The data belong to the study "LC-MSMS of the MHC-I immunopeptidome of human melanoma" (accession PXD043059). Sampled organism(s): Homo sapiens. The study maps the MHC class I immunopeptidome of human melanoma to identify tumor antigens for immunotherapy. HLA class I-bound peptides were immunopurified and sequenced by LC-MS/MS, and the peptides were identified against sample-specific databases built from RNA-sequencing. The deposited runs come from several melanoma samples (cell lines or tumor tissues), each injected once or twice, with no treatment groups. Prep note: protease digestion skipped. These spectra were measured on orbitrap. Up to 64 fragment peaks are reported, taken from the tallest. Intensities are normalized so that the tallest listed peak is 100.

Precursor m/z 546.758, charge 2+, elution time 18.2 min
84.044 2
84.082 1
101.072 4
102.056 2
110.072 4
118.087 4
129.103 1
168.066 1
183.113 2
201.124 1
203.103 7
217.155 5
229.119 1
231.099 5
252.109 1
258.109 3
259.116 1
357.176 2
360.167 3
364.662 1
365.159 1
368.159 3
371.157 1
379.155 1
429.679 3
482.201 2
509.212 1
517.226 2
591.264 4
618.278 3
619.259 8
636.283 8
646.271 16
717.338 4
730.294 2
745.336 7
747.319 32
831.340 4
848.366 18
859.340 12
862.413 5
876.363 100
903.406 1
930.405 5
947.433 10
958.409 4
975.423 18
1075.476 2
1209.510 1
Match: TEHNHQEVV 99%
Mods: none
Calculated monoisotopic mass: 1091.4996 Da
Intensity explained: 81%
Cleavages seen: 7 of 8
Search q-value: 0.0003
Species: Homo sapiens
Matched peaks: 876.363 (b7); 747.319 (b6); 848.366 (a7); 975.423 (b8); 859.340 (b7-NH3); 947.433 (a8); 619.259 (b5); 203.103 (a2); 217.155 (y2); 862.413 (y7); 231.099 (b2); 958.409 (b8-NH3); 110.072 (imm H); 591.264 (a5); 118.087 (y1); 101.072 (imm Q); 258.109 (int. QE); 368.159 (b3); 429.679 (b7-H2O(2+)); 84.044 (imm E-H2O); 730.294 (b6-NH3); 482.201 (b4); 357.176 (int. QEV); 102.056 (imm E); 517.226 (int. HNHQ); 252.109 (int. HN); 509.212 (int. NHQE); 365.159 (b6-H2O(2+)); 229.119 (int. EV); 201.124 (int. EV-CO)